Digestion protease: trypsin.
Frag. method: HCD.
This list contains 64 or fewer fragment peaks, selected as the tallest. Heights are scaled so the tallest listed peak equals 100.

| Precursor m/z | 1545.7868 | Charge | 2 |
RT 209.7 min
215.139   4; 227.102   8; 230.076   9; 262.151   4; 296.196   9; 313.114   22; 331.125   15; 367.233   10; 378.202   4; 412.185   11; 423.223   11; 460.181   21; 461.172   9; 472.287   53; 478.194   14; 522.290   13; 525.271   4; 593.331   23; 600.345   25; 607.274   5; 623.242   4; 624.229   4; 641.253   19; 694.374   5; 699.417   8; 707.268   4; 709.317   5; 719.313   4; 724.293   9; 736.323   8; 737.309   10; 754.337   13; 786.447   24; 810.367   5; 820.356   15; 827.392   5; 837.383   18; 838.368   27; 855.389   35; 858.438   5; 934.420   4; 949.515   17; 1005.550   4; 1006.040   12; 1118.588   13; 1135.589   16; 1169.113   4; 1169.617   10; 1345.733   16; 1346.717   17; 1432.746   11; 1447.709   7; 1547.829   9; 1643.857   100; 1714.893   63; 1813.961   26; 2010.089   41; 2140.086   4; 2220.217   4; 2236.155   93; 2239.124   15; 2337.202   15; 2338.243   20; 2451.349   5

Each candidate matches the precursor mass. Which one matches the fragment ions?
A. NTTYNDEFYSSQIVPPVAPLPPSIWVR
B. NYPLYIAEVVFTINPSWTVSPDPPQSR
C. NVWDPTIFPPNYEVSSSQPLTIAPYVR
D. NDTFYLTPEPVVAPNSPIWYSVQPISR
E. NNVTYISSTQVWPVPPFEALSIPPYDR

Select D (NDTFYLTPEPVVAPNSPIWYSVQPISR). Matches (b and y ions) = 0 for A, 1 for B, 0 for C, 25 for D and 0 for E.

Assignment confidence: 99%
Peak identities: 215.139: LT internal, 227.102: PE internal, 230.076: b2, 262.151: y2, 296.196: PVV internal, 313.114: b3-H2O, 331.125: b3, 367.233: PVVA internal, 378.202: YLT internal, 412.185: TFY internal, 423.223: PEPV internal, 460.181: b4-H2O, 461.172: b4-NH3, 472.287: y4, 478.194: b4, 522.290: PEPVV internal, 525.271: TFYL internal, 593.331: PEPVVA internal, 600.345: y5, 623.242: b5-H2O, 624.229: b5-NH3, 641.253: b5, 699.417: y6, 736.323: b6-H2O, 737.309: b6-NH3, 754.337: b6, 786.447: y7, 827.392: a7, 837.383: b7-H2O, 838.368: b7-NH3, 855.389: b7, 934.420: b8-H2O, 949.515: y8, 1005.550: y18++, 1118.588: y20++, 1135.589: y9, 1169.113: y21++, 1169.617: y21++ M+1, 1345.733: y11, 1432.746: y12, 1447.709: b13, 1643.857: y14, 1714.893: y15, 1813.961: y16, 2010.089: y18, 2236.155: y20, 2337.202: y21